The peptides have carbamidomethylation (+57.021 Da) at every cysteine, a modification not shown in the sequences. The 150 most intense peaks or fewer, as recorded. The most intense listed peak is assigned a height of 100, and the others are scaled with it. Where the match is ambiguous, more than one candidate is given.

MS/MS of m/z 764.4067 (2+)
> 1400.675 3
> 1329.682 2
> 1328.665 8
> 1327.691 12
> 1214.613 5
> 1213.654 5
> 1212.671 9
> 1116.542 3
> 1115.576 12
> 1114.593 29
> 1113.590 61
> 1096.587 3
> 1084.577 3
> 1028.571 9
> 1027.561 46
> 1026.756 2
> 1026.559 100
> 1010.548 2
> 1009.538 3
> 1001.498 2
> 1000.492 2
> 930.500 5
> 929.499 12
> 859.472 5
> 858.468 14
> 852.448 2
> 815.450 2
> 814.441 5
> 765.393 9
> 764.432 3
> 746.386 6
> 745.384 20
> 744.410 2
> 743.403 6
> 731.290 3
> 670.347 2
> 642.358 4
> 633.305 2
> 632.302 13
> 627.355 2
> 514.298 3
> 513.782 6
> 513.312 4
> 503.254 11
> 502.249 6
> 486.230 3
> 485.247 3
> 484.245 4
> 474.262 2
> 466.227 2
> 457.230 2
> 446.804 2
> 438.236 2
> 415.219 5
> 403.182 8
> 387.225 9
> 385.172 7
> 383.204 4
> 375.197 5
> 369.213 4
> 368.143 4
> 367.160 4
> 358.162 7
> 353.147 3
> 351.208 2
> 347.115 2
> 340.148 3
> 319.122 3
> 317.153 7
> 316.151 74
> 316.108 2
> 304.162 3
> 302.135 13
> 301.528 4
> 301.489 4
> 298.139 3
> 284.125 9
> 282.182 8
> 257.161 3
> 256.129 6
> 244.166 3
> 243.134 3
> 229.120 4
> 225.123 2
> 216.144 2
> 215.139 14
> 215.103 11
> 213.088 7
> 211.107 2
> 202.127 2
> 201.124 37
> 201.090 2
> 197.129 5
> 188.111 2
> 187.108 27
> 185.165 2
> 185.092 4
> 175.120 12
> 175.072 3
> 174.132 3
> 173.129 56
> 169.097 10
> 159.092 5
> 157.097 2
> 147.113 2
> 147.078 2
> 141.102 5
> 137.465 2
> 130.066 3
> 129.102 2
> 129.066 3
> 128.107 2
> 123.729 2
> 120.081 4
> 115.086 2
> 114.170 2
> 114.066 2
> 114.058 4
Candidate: SLDVSPALLEQAER (prob. 0.99)
Modified residues: none | Elemental formula: C65H110N18O24 | Calculated mass: 1526.7940 Da | Error: +3.1 ppm | Matched intensity: 76% | Cleavages seen: 12 of 13 | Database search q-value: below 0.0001 | Protein: SCO5389 family protein (OGH68_25140, A0ABY6IER8) | Location: 2-15 | Taxon: Streptomyces peucetius | Measured neutral mass: 1526.799 Da
Peaks accounted for:
y1 175.120
y2 304.162
y3 375.197
y4 503.254
y5 632.302
y6 745.384
y7 858.468
y8 929.499
y9 1026.559
y9^2 513.782
y10 1113.590
y11 1212.671
y12 1327.691
b2 201.124
b3 316.151
b4 415.219
b5 502.249
b7 670.347
y4-H2O 485.247
y4-NH3 486.230
y9-NH3 1009.538
b3-H2O 298.139
b5-H2O 484.245
a2 173.129
a4 387.225
internal PA-CO 141.102
internal SP-CO 157.097
internal PA 169.097
internal SP 185.092
internal VS 187.108
internal DV 215.103
internal LE-CO 215.139
internal LE-H2O 225.123
internal LD 229.120
internal LE 243.134
internal SPA 256.129
internal PAL 282.182
internal DVS-H2O 284.125
internal DVS 302.135
internal SPAL 369.213
a2 M+1 174.132
internal VS M+1 188.111
b2 M+1 202.127
internal LE-CO M+1 216.144
b3 M+1 317.153
y5 M+1 633.305
y6 M+1 746.386
y7 M+1 859.472
y8 M+1 930.500
y9-NH3 M+1 1010.548
y9 M+1 1027.561
y9 M+2 1028.571
y10 M+1 1114.593

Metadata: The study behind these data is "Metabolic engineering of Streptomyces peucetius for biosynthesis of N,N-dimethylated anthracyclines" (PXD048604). The sample was sourced from Streptomyces peucetius subsp. caesius. Enzymatic digestion was performed using trypsin. MS/MS on Q Exactive HF, fragmentation by HCD.